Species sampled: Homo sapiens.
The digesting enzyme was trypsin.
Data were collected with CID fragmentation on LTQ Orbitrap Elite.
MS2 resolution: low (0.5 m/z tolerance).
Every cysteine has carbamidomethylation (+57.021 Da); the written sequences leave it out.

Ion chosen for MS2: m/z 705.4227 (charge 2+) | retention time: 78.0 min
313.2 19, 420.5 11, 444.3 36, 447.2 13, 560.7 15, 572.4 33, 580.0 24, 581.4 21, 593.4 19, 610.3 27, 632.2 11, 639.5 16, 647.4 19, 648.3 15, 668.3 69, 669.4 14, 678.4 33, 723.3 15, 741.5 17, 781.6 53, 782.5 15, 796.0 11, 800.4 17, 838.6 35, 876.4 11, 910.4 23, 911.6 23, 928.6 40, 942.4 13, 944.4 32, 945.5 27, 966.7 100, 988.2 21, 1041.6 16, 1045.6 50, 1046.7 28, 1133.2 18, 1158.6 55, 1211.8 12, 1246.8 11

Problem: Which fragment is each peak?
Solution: {"y4": 444.3, "y5": 572.4, "b6-NH3": 593.4, "b6": 610.3, "y7": 800.4, "b8": 838.6, "y8": 928.6, "b9": 966.7, "y9": 1041.6, "b10-H2O": 1045.6, "b10-H2O M+1": 1046.7, "y11": 1211.8}

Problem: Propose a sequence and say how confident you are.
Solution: VVGLIQDLKPNTI
Assignment confidence: high
Also possible: none in contention

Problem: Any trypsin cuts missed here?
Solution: Missed sites: 0.

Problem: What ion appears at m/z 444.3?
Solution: What appears at m/z 444.3 is y4, namely the last 4 residues (PNTI), charge 1+.

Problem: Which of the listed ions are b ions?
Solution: b6, b8 and b9.